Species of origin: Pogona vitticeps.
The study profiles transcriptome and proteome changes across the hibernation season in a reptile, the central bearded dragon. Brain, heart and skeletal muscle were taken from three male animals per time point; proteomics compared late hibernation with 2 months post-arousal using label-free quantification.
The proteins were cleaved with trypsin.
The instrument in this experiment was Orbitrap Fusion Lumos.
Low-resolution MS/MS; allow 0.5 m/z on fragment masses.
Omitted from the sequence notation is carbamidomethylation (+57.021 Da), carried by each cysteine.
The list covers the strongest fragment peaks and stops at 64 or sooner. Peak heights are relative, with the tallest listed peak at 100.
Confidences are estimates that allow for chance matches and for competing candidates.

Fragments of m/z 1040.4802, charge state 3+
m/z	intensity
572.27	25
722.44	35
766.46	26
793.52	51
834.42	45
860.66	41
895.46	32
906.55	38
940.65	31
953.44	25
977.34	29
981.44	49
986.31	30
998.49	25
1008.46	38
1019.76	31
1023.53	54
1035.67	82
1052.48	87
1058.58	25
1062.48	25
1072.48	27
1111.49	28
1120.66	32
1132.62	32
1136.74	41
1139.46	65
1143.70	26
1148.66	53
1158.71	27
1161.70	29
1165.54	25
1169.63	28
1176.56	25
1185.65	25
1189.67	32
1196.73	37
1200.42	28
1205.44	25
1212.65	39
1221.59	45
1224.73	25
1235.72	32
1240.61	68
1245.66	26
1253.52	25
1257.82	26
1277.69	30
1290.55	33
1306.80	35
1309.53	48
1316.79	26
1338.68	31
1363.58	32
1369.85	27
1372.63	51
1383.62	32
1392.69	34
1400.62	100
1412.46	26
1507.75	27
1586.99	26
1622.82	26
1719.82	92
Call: NAYAREEFASTCPDDDEIELAYELVAK
Conf.: secure
Modified residues: only the fixed ones
Error: +3.5 ppm
Matched intensity: 47%
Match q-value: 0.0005
Protein match: Chloride intracellular channel protein (CLIC1, A0A6J0VCH2)
Residues: 212-238
Organism: Pogona vitticeps
Measured neutral mass: 3118.419 Da
Identified fragments:
572.27	25	?
722.44	35	y6
766.46	26	?
793.52	51	y7
834.42	45	b7
860.66	41	y15^2
895.46	32	?
906.55	38	y8
940.65	31	y16^2
953.44	25	a8
977.34	29	b17-H2O^2
981.44	49	b8
986.31	30	b17^2
998.49	25	?
1008.46	38	?
1019.76	31	?
1023.53	54	?
1035.67	82	y9
1052.48	87	b9
1058.58	25	?
1062.48	25	?
1072.48	27	?
1111.49	28	a10
1120.66	32	?
1132.62	32	?
1136.74	41	?
1139.46	65	b10
1143.70	26	y20^2
1148.66	53	y10
1158.71	27	?
1161.70	29	?
1165.54	25	?
1169.63	28	?
1176.56	25	?
1185.65	25	?
1189.67	32	?
1196.73	37	?
1200.42	28	?
1205.44	25	?
1212.65	39	?
1221.59	45	?
1224.73	25	?
1235.72	32	?
1240.61	68	b11
1245.66	26	?
1253.52	25	?
1257.82	26	?
1277.69	30	y11
1290.55	33	?
1306.80	35	?
1309.53	48	?
1316.79	26	?
1338.68	31	?
1363.58	32	?
1369.85	27	?
1372.63	51	?
1383.62	32	b12-NH3
1392.69	34	y12
1400.62	100	b12
1412.46	26	?
1507.75	27	y13
1586.99	26	?
1622.82	26	y14
1719.82	92	y15